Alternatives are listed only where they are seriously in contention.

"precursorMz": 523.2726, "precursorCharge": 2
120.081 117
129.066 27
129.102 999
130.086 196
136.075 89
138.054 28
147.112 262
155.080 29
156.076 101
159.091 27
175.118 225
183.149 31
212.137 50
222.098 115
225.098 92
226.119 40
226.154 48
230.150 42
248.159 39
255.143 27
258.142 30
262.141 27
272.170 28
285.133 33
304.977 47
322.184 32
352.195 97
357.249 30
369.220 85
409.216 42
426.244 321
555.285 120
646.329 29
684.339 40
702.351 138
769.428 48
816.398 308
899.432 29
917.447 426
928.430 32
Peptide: KTNFEGPPR (99%)
PTMs: none; Molecular formula: C46H72N14O14; Calculated mass: 1044.5352 Da; Matched intensity: 47%; Cleavages seen: 8 of 8; Source protein: Fibronectin type III and SPRY domain-containing protein 1 (Fsd1, Q7TPM6); Taxon: Mus musculus
Peaks accounted for:
ion	m/z
y1	175.118
y2	272.170
y3	369.220
y4	426.244
y5	555.285
y6	702.351
y7	816.398
y8	917.447
b2	230.150
y2-NH3	255.143
y3-NH3	352.195
y4-NH3	409.216
y6-H2O	684.339
y8-H2O	899.432
b2-H2O	212.137
GP internal	155.080
F immonium	120.081

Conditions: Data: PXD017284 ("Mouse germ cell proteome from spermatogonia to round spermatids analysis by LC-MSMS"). The sample material stems from Mus musculus. Conditions of this sample: material: male germ cells; fraction: fraction 2. The digestion used trypsin. Acquisition details: instrument Q Exactive HF, fragmentation HCD.